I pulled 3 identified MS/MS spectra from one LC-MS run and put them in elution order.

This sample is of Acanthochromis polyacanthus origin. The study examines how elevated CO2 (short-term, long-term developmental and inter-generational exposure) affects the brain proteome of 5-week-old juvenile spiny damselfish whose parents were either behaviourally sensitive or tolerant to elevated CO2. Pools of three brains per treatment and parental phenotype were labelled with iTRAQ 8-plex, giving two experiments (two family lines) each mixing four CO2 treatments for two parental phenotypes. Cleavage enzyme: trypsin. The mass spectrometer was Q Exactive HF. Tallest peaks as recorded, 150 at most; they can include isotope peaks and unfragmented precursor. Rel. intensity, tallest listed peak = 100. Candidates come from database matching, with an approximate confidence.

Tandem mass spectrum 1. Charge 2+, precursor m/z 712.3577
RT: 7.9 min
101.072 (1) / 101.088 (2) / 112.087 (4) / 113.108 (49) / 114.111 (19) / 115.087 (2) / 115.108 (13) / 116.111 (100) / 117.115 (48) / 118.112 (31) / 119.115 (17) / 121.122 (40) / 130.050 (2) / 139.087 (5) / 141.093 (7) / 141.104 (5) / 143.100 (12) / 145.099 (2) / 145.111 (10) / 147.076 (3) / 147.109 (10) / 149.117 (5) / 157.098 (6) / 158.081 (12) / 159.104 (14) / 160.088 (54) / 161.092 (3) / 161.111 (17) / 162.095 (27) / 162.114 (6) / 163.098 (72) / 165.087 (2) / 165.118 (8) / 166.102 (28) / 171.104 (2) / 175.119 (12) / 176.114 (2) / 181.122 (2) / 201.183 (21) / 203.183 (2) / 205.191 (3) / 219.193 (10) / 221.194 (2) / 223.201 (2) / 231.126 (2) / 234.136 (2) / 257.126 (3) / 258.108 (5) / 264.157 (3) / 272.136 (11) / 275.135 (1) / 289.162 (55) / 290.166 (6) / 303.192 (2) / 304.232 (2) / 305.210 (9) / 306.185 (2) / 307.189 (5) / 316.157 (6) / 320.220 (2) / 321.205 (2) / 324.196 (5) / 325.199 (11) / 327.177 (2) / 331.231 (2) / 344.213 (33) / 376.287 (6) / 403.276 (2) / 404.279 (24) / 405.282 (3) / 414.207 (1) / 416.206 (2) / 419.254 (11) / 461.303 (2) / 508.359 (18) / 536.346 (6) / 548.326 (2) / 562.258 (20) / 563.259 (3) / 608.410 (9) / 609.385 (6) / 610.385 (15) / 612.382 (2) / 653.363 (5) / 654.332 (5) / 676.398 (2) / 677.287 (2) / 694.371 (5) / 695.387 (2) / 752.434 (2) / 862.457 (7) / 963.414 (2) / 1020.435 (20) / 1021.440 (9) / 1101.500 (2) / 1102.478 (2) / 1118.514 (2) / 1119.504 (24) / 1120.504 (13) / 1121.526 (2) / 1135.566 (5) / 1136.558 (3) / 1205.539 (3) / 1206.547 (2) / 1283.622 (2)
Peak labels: [(101.072, "imm(Q)"), (112.087, "imm(R-NH3)"), (113.108, "tag reporter"), (114.111, "tag reporter"), (115.108, "tag reporter"), (116.111, "tag reporter"), (117.115, "tag reporter"), (118.112, "tag reporter"), (119.115, "tag reporter"), (121.122, "tag reporter"), (175.119, "y1"), (272.136, "y2-NH3"), (289.162, "y2"), (290.166, "y2 M+1"), (305.210, "cleaved tag"), (376.287, "a1"), (404.279, "b1"), (405.282, "b1 M+1"), (461.303, "b2"), (562.258, "y5"), (563.259, "y5 M+1"), (676.398, "b4"), (677.287, "y6"), (862.457, "b6"), (963.414, "y9"), (1020.435, "y10"), (1021.440, "y10 M+1")]
Top hit: [+304.2054]-VGSQADSADNR
Match confidence: 99%
Formula: C49[13C]7H94N19[15N]O23; Order not fixed by the main ion series: S3-Q4, S7-D9

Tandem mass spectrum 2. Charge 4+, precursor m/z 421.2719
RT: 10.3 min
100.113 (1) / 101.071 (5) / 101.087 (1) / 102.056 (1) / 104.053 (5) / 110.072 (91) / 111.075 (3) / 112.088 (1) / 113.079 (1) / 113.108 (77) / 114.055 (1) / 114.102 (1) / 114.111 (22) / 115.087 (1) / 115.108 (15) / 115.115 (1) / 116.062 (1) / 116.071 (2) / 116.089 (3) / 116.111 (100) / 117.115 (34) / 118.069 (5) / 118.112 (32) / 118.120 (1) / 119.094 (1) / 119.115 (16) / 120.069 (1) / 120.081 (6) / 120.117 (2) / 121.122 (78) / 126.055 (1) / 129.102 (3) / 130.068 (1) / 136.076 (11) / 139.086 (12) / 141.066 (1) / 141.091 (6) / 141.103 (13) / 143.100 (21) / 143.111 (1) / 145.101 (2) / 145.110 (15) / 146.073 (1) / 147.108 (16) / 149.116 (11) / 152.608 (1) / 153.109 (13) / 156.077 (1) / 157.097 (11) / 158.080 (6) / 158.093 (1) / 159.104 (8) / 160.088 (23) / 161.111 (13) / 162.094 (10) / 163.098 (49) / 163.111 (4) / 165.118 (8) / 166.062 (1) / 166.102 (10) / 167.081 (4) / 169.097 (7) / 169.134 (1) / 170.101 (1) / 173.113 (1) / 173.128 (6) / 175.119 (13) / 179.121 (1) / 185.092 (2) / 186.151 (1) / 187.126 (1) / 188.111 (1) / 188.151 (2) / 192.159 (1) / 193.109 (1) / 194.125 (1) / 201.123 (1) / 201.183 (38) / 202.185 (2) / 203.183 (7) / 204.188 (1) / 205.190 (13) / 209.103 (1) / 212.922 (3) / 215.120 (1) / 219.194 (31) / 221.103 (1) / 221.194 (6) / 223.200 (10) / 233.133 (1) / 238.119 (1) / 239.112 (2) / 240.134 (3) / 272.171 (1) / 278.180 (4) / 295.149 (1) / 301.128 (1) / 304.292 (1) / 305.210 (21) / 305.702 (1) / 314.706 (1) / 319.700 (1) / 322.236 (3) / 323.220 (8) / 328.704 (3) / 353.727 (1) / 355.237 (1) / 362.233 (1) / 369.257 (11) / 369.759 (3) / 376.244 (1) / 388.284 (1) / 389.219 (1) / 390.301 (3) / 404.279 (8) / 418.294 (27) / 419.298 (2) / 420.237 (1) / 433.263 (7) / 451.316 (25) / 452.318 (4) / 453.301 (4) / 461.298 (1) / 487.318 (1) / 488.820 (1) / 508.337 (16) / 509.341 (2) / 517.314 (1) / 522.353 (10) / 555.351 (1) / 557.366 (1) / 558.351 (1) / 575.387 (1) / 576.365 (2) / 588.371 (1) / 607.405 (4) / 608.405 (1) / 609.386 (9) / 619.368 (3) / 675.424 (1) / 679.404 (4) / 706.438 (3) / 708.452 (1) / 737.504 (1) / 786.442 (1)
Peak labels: [(113.108, "tag reporter"), (114.102, "tag reporter"), (114.111, "tag reporter"), (115.108, "tag reporter"), (115.115, "tag reporter"), (116.111, "tag reporter"), (117.115, "tag reporter"), (118.112, "tag reporter"), (118.120, "tag reporter"), (119.115, "tag reporter"), (120.117, "tag reporter"), (121.122, "tag reporter"), (305.210, "cleaved tag"), (353.727, "y4++"), (369.257, "b1++"), (369.759, "b1++ M+1"), (451.316, "y1"), (452.318, "y1 M+1"), (453.301, "b3++"), (488.820, "b4++"), (522.353, "y2"), (609.386, "y3"), (706.438, "y4"), (737.504, "b1")]
Top hit: [+304.2054]-K[+304.2054]PAAPSAK[+304.2054]
Match confidence: 90%
Formula: C55[13C]21H132N19[15N]3O19; Order not fixed by the main ion series: P2-A3

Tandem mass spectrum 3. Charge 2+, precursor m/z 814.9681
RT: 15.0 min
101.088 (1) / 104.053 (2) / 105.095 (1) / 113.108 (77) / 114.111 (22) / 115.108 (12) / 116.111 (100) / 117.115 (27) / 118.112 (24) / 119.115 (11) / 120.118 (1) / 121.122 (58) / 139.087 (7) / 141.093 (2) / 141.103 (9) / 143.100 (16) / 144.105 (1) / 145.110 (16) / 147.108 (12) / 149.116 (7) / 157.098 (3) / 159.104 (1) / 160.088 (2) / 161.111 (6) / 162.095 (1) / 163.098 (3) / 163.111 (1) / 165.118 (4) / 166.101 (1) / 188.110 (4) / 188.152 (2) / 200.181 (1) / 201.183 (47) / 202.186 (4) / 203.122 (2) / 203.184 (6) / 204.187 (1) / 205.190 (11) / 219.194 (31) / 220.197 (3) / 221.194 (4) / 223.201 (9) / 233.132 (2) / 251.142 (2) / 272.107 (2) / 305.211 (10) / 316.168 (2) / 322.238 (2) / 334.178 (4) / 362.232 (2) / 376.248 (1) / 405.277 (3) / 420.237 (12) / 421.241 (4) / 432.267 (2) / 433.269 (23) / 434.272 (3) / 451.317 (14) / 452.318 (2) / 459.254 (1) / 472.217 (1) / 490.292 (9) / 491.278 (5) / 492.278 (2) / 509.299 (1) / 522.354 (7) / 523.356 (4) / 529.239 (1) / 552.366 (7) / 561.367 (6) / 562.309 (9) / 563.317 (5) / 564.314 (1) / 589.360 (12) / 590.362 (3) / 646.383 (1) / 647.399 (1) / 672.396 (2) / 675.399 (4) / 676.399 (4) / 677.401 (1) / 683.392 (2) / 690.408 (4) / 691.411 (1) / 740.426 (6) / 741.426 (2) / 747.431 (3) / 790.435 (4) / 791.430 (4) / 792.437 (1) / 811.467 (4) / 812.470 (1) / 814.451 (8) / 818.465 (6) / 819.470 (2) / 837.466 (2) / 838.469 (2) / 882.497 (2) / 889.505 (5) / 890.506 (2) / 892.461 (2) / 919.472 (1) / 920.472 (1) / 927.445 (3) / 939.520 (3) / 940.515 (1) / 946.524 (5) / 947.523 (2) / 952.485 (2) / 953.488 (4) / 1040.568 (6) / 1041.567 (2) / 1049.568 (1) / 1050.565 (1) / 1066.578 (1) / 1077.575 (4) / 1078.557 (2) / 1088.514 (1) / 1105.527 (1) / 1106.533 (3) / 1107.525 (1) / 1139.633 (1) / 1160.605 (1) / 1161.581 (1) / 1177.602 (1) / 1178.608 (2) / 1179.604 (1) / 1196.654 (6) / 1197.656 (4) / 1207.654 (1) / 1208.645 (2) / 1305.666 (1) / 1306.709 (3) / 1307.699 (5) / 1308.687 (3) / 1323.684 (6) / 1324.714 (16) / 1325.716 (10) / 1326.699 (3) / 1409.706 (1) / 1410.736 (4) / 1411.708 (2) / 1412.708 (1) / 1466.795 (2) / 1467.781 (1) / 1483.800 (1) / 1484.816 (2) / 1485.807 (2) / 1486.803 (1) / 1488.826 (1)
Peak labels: [(104.053, "imm(M)"), (113.108, "tag reporter"), (114.111, "tag reporter"), (115.108, "tag reporter"), (116.111, "tag reporter"), (117.115, "tag reporter"), (118.112, "tag reporter"), (119.115, "tag reporter"), (120.118, "tag reporter"), (121.122, "tag reporter"), (305.211, "cleaved tag"), (405.277, "a1"), (433.269, "b1"), (434.272, "b1 M+1"), (451.317, "y1"), (452.318, "y1 M+1"), (490.292, "b2"), (552.366, "y2"), (561.367, "a3"), (589.360, "b3"), (590.362, "b3 M+1"), (672.396, "b4-H2O"), (690.408, "b4"), (691.411, "b4 M+1"), (740.426, "y4"), (741.426, "y4 M+1"), (747.431, "b5"), (811.467, "y5"), (812.470, "y5 M+1"), (818.465, "b6"), (819.470, "b6 M+1"), (882.497, "y6"), (889.505, "b7"), (890.506, "b7 M+1"), (939.520, "y7"), (946.524, "b8"), (947.523, "b8 M+1"), (1040.568, "y8"), (1041.567, "y8 M+1"), (1139.633, "y9"), (1160.605, "b10-H2O"), (1161.581, "b10-NH3"), (1178.608, "b10"), (1179.604, "b10 M+1"), (1196.654, "y10"), (1197.656, "y10 M+1")]
Top hit: [+304.2054]-QGVTGAAGMTK[+304.2054]
Match confidence: 99%
Formula: C55[13C]14H121N19[15N]2O21S; Order not fixed by the main ion series: none